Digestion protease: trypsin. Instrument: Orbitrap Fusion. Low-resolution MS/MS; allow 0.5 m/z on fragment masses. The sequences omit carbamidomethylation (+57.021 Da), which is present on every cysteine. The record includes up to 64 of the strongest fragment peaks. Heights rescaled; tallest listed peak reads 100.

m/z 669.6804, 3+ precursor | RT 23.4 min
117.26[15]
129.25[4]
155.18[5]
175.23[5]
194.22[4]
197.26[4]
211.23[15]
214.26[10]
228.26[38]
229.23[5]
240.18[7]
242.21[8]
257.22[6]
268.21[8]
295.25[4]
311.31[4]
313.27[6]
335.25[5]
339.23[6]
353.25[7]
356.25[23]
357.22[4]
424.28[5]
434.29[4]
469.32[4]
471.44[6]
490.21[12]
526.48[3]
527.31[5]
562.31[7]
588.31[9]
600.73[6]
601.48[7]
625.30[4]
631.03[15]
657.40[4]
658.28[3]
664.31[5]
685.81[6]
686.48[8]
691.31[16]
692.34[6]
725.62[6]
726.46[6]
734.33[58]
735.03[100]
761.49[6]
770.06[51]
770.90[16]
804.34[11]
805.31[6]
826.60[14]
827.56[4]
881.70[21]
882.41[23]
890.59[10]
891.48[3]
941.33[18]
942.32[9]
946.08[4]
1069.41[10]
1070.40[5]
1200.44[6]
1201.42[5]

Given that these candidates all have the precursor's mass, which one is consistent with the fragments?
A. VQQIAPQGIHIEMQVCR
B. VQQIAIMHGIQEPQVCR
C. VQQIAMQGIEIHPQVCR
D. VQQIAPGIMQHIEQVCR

The answer is VQQIAPGIMQHIEQVCR, option D.

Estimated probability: 0.99
Ion assignments: 175.23 = y1; 211.23 = b2-NH3; 228.26 = b2; 335.25 = y2; 339.23 = b3-NH3; 356.25 = b3; 357.22 = b3 isotope; 434.29 = y3; 469.32 = b4; 490.21 = y12³⁺; 562.31 = y4; 588.31 = y15-H2O³⁺ or y15-NH3³⁺; 600.73 = y9²⁺; 631.03 = y16-H2O³⁺ or y16-NH3³⁺; 657.40 = y10²⁺; 685.81 = y11²⁺; 691.31 = y5; 692.34 = y5 isotope; 734.33 = y12²⁺; 770.06 = y13²⁺; 804.34 = y6; 805.31 = y6 isotope; 826.60 = y14²⁺; 881.70 = y15-H2O²⁺; 890.59 = y15²⁺; 941.33 = y7; 942.32 = y7 isotope; 1069.41 = y8; 1070.40 = y8 isotope; 1200.44 = y9; 1201.42 = y9 isotope